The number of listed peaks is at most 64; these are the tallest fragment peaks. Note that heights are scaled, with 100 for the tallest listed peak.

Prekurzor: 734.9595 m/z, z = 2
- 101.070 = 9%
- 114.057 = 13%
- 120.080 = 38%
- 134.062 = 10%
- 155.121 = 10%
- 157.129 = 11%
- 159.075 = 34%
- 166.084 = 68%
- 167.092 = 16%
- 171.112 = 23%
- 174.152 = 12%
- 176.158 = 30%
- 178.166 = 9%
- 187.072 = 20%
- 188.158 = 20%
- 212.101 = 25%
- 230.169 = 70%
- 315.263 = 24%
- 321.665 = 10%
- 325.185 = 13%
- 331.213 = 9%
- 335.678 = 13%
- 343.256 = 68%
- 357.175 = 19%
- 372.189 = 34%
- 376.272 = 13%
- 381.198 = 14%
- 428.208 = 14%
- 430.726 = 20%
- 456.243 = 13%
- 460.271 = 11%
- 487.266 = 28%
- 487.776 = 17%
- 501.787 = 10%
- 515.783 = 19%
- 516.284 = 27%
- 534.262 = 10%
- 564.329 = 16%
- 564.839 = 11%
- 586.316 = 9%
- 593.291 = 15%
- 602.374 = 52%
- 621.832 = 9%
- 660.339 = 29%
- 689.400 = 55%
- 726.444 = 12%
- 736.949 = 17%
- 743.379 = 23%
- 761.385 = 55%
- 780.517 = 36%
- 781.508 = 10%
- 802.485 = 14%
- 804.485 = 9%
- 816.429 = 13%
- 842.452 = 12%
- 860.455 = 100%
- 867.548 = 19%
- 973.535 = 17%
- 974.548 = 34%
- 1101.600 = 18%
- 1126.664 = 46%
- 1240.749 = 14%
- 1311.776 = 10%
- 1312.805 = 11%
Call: [TMT6plex]-LPNLLSPEK[TMT6plex] (confidence 0.98)
Intensity explained: 29%
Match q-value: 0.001
Protein match: eIF3 p110 (HaLaN_07419, A0A699YZ26)
Location: 110-118
Neutral mass: 1467.904 Da
Identified fragments: 230.17 is tag ion; 315.26 is a1+; 325.19 is PNL internal; 343.26 is b1+; 376.27 is y1+; 602.37 is y3+; 689.40 is y4+; 726.44 is p-NH3++; 780.52 is b5+; 802.49 is y5+; 867.55 is b6+; 1126.66 is y8+

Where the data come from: Sample conditions: organism: Haematococcus pluvialis; material: extracellular vesicles from culture medium; treatment: high light (350 µmol/m2/s) and sodium acetate (45 mM) stress; extract: exosome protein extraction kit, tryptic peptides; method: TMT labelling, HPLC fractionation, LC-MS/MS. Cleaved with trypsin.